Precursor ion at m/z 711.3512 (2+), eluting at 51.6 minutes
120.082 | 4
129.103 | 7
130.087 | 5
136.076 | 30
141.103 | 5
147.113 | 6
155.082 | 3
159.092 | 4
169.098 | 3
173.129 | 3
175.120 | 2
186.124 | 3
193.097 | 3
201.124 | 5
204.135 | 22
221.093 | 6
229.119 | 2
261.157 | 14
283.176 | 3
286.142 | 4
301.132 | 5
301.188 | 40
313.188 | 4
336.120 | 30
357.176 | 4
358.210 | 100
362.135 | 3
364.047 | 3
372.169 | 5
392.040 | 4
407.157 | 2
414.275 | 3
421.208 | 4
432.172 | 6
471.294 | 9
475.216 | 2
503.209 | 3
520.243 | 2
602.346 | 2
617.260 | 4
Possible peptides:
- YGDLANWM(+57.02)IPGK [70%]
Precursor neutral mass: 1420.688 Da
Assignments:
m/z 147.113: y1
m/z 204.135: y2
m/z 301.188: y3
m/z 414.275: y4
m/z 221.093: b2
m/z 336.120: b3
m/z 520.243: b5
m/z 129.103: y1-H2O
m/z 130.087: y1-NH3
m/z 186.124: y2-H2O
m/z 283.176: y3-H2O
m/z 617.260: b6-NH3
m/z 193.097: a2
m/z 155.082: int PG
m/z 201.124: int DL-CO
m/z 229.119: int DL
m/z 286.142: int GDL
m/z 301.132: int NW
m/z 357.176: int GDLA
m/z 372.169: int ANW
m/z 136.076: imm. Y
m/z 159.092: imm. W

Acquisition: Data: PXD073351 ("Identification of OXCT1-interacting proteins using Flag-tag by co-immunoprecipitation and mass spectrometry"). Species: Homo sapiens. Enzyme: trypsin. Measured on Q Exactive HF-X (HCD).